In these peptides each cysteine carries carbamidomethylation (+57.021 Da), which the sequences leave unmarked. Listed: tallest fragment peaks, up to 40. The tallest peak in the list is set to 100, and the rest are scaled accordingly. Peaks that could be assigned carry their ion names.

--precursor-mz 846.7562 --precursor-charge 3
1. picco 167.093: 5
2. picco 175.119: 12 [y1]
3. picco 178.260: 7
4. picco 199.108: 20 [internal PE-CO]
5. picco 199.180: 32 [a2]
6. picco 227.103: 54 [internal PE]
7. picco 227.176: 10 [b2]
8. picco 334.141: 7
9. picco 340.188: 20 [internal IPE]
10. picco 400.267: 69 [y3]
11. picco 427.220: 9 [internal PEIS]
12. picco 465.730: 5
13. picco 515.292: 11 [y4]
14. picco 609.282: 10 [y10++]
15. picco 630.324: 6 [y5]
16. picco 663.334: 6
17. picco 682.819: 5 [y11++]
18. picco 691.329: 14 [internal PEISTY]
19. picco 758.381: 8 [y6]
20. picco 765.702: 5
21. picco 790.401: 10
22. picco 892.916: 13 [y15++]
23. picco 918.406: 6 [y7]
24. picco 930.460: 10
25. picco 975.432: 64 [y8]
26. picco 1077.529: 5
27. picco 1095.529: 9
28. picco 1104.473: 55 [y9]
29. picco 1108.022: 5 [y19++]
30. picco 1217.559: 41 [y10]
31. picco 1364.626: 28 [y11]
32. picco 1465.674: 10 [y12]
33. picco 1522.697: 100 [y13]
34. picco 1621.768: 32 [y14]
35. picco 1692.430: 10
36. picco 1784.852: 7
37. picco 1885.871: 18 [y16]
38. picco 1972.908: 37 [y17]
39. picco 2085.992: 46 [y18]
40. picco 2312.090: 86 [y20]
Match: IIPEISTYVGTFLEGCQDDPKR
Match confidence: 0.99
Not ruled out: none
Modified residues: only the fixed ones
Elemental formula: C112H176N28O37S
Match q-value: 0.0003
From protein: Myb-binding protein 1A (Mybbp1a, Q7TPV4)
Position in protein: 346-367
Observed mass: 2537.247 Da
Stretches of unproven order: P20-K21

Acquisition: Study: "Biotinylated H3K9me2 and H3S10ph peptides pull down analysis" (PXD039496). Sample origin: Mus musculus. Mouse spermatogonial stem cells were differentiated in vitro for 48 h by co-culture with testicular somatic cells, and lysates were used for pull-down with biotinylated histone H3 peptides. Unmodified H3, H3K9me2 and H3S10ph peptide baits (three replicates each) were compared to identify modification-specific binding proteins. Sample conditions: strain: EGFP-SSC cell line; material: spermatogonial stem cell lysate; time: 48 h differentiation co-culture; extract: biotin-streptavidin peptide pull-down, on-bead digest. Cleaved with trypsin. Run on Orbitrap Fusion Lumos. Processing: isotope clusters collapsed and converted to charge 1; other peaks left as measured.